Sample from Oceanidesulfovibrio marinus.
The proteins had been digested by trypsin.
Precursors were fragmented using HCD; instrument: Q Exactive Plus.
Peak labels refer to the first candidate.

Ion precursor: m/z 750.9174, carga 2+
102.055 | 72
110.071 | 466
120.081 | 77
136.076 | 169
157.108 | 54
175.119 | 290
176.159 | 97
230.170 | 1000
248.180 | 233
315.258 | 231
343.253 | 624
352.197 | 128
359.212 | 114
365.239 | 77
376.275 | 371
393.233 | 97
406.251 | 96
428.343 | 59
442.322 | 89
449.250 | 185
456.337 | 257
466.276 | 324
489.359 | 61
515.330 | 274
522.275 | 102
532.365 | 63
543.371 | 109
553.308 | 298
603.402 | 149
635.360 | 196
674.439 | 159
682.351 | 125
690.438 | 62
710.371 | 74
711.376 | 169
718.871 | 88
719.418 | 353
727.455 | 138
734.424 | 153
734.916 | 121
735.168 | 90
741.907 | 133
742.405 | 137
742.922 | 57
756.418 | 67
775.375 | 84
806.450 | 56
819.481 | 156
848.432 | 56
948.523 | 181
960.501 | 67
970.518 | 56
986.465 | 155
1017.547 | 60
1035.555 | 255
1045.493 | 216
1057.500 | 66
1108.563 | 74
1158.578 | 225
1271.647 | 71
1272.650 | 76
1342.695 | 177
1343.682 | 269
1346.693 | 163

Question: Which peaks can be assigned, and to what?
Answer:
175.12: y1
466.28: y4
553.31: y5
682.35: y6
1045.49: y9
1158.58: y10
343.25: b1
456.34: b2
543.37: b3
690.44: b4
819.48: b5
948.52: b6
1035.56: b7
157.11: y1-H2O
352.20: y3-NH3
449.25: y4-NH3
1017.55: b7-H2O
315.26: a1
428.34: a2
741.91: precursor-H2O++
742.41: precursor-NH3++
102.06: imm(E)
120.08: imm(F)
230.17: intact tag

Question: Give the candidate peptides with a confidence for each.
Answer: [TMT6plex]-LISFEESPPPR
Probability: 99%

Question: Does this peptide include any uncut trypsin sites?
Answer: Missed cleavages: none.

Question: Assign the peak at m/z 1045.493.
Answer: m/z 1045.493 is y9: the last 9 residues (SFEESPPPR), charge 1+.

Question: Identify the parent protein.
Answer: protein-glutamate O-methyltransferase (E8L03_18395, A0ABX6NM43), residues 634 to 644.